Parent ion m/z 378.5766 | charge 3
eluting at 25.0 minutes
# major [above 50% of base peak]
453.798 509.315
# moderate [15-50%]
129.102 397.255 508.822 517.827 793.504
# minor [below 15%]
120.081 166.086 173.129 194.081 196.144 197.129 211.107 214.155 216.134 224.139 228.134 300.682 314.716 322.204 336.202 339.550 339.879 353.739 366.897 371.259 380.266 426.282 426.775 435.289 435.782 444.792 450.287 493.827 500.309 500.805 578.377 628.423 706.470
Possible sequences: {"VQISKKRKF": "99%"}
Mods: none | Calculated mass: 1132.7081 Da | Share of listed intensity explained: 69% | Backbone bonds with an ion: 6 of 8 | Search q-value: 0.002 | From protein: Small ribosomal subunit protein uS3 (RPS3, P23396) | Protein positions: 3-11 | Species: Homo sapiens | Observed mass: 1132.708 Da | Termini: one end was not made by the enzyme | Residues the ladder does not order: K6-K8
Peak identities: 509.315 y8-NH3^2, 453.798 y7^2, 508.822 y8-H2O^2, 517.827 y8^2, 397.255 y6^2, 793.504 y6, 578.377 y4, 228.134 b2, 120.081 imm. F, 211.107 b2-NH3, 706.470 y5, 353.739 y5^2, 216.134 int. SK, 444.792 y7-H2O^2, 166.086 y1

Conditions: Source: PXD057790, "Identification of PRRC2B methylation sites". Sample source (organism): Homo sapiens. The study asks whether arginines in the RG-rich regions of the human RNA-binding protein PRRC2B are methylated. HA-tagged PRRC2B was immunoprecipitated from transfected HEK 293T cells, digested with chymotrypsin and analysed by LC-MS/MS to map methylated arginines. The sample: strain: HEK 293T; extract: chymotrypsin digest. Digestion: chymotrypsin. Tandem mass spectra were obtained on Q Exactive by means of HCD fragmentation.